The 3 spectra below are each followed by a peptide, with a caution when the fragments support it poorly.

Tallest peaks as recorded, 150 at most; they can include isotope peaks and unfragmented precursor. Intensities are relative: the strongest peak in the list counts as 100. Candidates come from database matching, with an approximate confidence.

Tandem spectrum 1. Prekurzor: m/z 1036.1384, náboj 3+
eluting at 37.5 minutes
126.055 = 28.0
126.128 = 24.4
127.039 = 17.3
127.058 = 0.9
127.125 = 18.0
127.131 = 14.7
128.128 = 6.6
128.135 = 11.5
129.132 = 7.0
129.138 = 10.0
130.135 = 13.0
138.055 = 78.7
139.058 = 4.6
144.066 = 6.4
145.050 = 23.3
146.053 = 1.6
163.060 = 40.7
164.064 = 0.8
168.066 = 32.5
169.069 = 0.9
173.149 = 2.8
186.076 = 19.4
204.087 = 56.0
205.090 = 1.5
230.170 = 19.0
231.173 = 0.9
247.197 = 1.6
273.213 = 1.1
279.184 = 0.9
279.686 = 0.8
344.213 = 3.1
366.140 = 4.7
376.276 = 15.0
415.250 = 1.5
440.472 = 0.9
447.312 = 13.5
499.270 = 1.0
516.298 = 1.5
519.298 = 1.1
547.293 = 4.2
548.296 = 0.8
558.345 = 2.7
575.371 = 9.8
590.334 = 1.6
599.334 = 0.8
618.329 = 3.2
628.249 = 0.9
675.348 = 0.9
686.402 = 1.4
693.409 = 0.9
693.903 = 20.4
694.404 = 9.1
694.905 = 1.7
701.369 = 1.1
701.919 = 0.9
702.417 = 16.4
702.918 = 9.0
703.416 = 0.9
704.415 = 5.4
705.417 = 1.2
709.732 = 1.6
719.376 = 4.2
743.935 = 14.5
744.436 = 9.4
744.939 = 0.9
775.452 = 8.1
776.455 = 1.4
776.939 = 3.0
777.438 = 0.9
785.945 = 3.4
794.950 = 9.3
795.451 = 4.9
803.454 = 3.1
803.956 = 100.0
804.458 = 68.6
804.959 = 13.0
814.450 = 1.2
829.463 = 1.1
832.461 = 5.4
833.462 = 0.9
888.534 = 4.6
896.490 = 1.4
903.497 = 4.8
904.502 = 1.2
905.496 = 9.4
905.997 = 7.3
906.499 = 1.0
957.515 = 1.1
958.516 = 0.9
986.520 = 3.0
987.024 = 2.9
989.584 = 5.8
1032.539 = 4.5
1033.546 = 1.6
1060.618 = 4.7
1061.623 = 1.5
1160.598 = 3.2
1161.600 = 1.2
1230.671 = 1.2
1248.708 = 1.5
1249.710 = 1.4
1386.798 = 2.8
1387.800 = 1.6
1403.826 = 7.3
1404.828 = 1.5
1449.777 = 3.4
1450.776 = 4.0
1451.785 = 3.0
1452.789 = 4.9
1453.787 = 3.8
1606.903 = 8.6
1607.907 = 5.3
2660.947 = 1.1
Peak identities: 376.276 = y1, 447.312 = y2, 575.371 = y3, 704.415 = y4, 775.452 = y5, 888.534 = y6, 989.584 = y7, 1060.618 = y8, 344.213 = b1, 415.250 = b2, 516.298 = b3, 829.463 = b6, 957.515 = b7, 558.345 = y3-NH3, 686.402 = y4-H2O, 138.055 = HexNAc fragment, 144.066 = HexNAc fragment, 168.066 = HexNAc-2H2O, 186.076 = HexNAc-H2O, 204.087 = HexNAc, 366.140 = HexHexNAc, 702.417 = Y0 2+, 803.956 = Y1 2+, 905.496 = Y2 2+, 986.520 = Y3 2+, 1403.826 = Y0, 1606.903 = Y1, 230.170 = tag ion, 126.128 = reporter, 127.125 = reporter, 127.131 = reporter, 128.128 = reporter, 128.135 = reporter, 129.132 = reporter, 129.138 = reporter, 130.135 = reporter, 139.058 = HexNAc fragment 13C, 169.069 = HexNAc-2H2O 13C, 205.090 = HexNAc 13C, 231.173 = tag ion 13C, 702.918 = Y0 2+ 13C, 703.416 = Y0 2+ 13C2, 705.417 = y4 13C, 776.455 = y5 13C, 804.458 = Y1 2+ 13C, 804.959 = Y1 2+ 13C2, 905.997 = Y2 2+ 13C, 906.499 = Y2 2+ 13C2, 958.516 = b7 13C, 987.024 = Y3 2+ 13C, 1061.623 = y8 13C, 1404.828 = Y0 13C, 1607.907 = Y1 13C
Top candidate: [TMT6plex]-N[Glycan:HexNAc2Hex8]ATLAEQAK[TMT6plex]
Confidence in the match: 90%
Other candidates: nothing close
Mods: a TMT 6/10/11-plex tag on the N-terminus, an N-glycan of composition HexNAc2Hex8 on N1 and a TMT 6/10/11-plex tag on K9 | Theoretical neutral mass: 3105.3999 Da | Bonds covered: 8 of 8 | Source protein: Hypoxia up-regulated protein 1 (Hyou1, Q9JKR6) | Residues: 869-877 | Observed mass: 3105.393 Da

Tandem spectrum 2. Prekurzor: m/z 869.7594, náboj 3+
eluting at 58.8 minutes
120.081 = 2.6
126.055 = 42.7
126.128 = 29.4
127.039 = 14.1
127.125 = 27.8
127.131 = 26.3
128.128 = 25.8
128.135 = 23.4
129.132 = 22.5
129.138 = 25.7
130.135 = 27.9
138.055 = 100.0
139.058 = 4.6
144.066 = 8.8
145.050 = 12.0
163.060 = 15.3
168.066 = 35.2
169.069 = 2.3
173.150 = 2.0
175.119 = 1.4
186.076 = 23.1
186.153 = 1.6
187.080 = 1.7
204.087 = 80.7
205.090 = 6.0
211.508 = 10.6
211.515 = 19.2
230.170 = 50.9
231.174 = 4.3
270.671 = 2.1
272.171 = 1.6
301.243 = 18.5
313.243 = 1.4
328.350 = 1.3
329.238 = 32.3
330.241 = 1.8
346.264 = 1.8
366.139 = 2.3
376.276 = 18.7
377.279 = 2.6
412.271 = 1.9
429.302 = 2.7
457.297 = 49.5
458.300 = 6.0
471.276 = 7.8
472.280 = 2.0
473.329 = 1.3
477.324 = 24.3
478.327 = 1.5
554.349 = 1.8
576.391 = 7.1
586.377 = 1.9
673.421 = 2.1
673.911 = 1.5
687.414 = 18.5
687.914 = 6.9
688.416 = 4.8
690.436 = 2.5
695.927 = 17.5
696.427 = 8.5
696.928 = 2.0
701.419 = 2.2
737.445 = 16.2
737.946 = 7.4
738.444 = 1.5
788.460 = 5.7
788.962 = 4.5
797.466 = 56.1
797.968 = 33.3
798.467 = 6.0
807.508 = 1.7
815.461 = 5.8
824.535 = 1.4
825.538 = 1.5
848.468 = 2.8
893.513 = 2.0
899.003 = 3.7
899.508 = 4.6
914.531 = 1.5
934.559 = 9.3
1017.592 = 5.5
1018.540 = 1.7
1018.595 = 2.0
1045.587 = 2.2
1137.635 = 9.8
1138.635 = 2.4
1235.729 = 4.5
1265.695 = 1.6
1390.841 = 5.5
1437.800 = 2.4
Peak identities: 376.276 = y1, 477.324 = y2, 576.391 = y3, 690.436 = y4, 934.559 = y6, 329.238 = b1, 457.297 = b2, 554.349 = b3, 701.419 = b4, 815.461 = b5, 914.531 = b6, 1045.587 = y7-NH3, 301.243 = a1, 429.302 = a2, 673.421 = a4, 138.055 = HexNAc fragment, 144.066 = HexNAc fragment, 168.066 = HexNAc-2H2O, 186.076 = HexNAc-H2O, 204.087 = HexNAc, 366.139 = HexHexNAc, 695.927 = Y0 2+, 899.003 = Y2 2+, 1390.841 = Y0, 120.081 = immonium F, 230.170 = tag ion, 126.128 = reporter, 127.125 = reporter, 127.131 = reporter, 128.128 = reporter, 128.135 = reporter, 129.132 = reporter, 129.138 = reporter, 130.135 = reporter, 139.058 = HexNAc fragment 13C, 169.069 = HexNAc-2H2O 13C, 187.080 = HexNAc-H2O 13C, 205.090 = HexNAc 13C, 231.174 = tag ion 13C, 330.241 = b1 13C, 377.279 = y1 13C, 458.300 = b2 13C, 478.327 = y2 13C, 696.427 = Y0 2+ 13C, 696.928 = Y0 2+ 13C2, 899.508 = Y2 2+ 13C
Top candidate: [TMT6plex]-VQPFN[Glycan:HexNAc2Hex5]VTK[TMT6plex]
Confidence in the match: 90%
Other candidates: nothing close
Mods: a TMT 6/10/11-plex tag on the N-terminus, an N-glycan of composition HexNAc2Hex5 on N5 and a TMT 6/10/11-plex tag on K8 | Theoretical neutral mass: 2606.2614 Da | Bonds covered: 7 of 7 | Source protein: Lysosome-associated membrane glycoprotein 2 (Lamp2, P17047) | Residues: 357-364 | Observed mass: 2606.256 Da

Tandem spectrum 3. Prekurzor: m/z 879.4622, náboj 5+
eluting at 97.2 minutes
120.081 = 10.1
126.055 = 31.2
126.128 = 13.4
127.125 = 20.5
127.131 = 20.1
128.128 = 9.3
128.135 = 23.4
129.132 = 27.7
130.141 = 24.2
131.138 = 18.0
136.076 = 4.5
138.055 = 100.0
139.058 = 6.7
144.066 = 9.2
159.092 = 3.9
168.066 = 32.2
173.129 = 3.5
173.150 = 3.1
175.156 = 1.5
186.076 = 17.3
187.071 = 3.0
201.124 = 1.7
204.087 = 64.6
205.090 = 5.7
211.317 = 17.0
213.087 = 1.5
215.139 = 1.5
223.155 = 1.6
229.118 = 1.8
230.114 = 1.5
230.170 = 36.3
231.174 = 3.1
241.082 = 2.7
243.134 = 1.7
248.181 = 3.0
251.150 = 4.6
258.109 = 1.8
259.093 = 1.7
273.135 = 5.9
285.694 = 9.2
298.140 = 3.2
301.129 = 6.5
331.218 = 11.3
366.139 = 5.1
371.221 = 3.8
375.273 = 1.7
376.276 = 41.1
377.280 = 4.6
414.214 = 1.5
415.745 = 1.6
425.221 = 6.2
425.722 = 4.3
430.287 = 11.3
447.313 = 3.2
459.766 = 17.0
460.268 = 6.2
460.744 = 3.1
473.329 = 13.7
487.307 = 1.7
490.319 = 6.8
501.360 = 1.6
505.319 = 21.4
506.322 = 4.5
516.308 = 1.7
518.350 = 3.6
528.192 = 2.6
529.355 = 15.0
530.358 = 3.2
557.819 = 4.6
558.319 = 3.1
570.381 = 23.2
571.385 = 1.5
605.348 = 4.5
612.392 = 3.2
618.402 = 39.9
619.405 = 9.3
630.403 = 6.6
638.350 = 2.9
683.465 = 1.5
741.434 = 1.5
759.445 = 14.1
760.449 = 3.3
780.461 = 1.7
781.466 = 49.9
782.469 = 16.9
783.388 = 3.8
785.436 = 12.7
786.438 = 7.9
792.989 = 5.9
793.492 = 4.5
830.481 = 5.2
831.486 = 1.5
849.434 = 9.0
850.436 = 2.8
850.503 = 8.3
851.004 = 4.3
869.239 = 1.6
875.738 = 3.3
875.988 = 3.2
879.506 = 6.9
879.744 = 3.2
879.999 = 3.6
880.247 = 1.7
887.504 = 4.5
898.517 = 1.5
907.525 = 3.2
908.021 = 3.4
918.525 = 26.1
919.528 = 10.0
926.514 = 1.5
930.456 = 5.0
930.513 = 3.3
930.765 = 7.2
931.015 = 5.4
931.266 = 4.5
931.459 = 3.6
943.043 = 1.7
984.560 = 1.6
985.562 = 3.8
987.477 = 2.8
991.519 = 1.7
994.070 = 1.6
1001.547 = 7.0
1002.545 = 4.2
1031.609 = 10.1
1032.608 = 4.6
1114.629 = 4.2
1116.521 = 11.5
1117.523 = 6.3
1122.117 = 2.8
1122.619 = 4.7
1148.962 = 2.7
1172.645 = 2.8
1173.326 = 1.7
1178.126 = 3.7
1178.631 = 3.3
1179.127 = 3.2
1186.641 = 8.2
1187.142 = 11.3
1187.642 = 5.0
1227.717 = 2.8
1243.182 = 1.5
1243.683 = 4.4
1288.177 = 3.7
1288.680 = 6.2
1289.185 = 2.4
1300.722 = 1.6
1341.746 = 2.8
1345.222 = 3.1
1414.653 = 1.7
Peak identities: none
Top candidate: no reliable match
Observed mass: 4392.275 Da

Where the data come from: The sample was sourced from Mus musculus. Cleavage enzyme: trypsin. Source instrument: Q Exactive HF.